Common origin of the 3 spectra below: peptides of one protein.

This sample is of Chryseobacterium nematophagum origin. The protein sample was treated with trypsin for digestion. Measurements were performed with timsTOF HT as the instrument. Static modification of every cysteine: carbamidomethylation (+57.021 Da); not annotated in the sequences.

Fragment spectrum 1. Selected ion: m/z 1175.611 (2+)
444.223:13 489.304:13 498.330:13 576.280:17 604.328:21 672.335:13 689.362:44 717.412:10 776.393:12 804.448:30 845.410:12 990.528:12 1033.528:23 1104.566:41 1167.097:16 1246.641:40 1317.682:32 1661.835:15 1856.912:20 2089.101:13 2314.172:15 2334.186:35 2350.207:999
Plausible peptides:
#1 FNSINISSGIAAANWSIDTGALK [0.99]
Assigned peaks: 489.304 [y5], 604.328 [y6], 717.412 [y7], 804.448 [y8], 990.528 [y9], 1317.682 [y13], 1661.835 [y17], 2089.101 [y21], 576.280 [b5], 689.362 [b6], 776.393 [b7], 1033.528 [b10], 1104.566 [b11], 1246.641 [b13], 444.223 [b4-H2O], 672.335 [b6-NH3], 845.410 [b8-H2O], 1167.097 [precursor-NH3++], 2350.207 [precursor]

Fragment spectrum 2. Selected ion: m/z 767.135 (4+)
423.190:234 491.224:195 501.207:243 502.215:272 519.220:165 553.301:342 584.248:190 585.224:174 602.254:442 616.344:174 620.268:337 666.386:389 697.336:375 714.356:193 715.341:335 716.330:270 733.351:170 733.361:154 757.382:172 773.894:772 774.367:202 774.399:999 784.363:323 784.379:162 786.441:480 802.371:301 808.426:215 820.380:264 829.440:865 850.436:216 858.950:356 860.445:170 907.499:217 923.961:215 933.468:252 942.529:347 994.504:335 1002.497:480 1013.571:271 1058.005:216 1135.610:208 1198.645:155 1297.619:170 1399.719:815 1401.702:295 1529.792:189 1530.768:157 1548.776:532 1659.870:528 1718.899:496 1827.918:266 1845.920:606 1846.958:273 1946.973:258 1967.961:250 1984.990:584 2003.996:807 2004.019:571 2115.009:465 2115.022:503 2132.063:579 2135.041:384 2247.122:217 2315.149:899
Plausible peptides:
#1 EAGNFTISLEGTEGLFSNGQAIYLYDKK [0.99]
Assigned peaks: 553.301 [y4], 666.386 [y5], 829.440 [y6], 942.529 [y7], 1013.571 [y8], 1198.645 [y10], 1399.719 [y12], 773.894 [y13++], 1659.870 [y14], 858.950 [y15++], 1845.920 [y16], 1946.973 [y17], 2003.996 [y18], 1002.497 [y18++], 519.220 [b5], 620.268 [b6], 733.351 [b7], 820.380 [b8], 933.468 [b9], 850.436 [y15-NH3++], 1827.918 [y16-H2O], 2115.022 [y19-H2O], 1058.005 [y19-H2O++], 2315.149 [y21-H2O], 501.207 [b5-H2O], 602.254 [b6-H2O], 715.341 [b7-H2O], 716.330 [b7-NH3], 802.371 [b8-H2O], 491.224 [a5], 774.399 [y13++ isotope]

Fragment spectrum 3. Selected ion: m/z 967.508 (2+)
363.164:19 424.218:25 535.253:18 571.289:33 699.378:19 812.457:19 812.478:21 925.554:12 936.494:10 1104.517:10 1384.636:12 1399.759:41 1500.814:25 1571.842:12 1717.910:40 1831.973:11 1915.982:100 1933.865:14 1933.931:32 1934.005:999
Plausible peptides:
#1 TNFATSANTTLLKFNYK [0.99]
Assigned peaks: 424.218 [y3], 571.289 [y4], 699.378 [y5], 812.457 [y6], 925.554 [y7], 1399.759 [y12], 1500.814 [y13], 1571.842 [y14], 363.164 [b3], 535.253 [b5], 1104.517 [b11-H2O], 1934.005 [precursor]

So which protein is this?
T9SS C-terminal target domain-containing protein (D1632_04965, A0A3M7LFJ5).

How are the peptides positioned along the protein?
FNSINISSGIAAANWSIDTGALK (45-67), TNFATSANTTLLKFNYK (82-98), EAGNFTISLEGTEGLFSNGQAIYLYDKK (664-691).

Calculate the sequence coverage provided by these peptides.
68 of 806 amino acid residues (8%).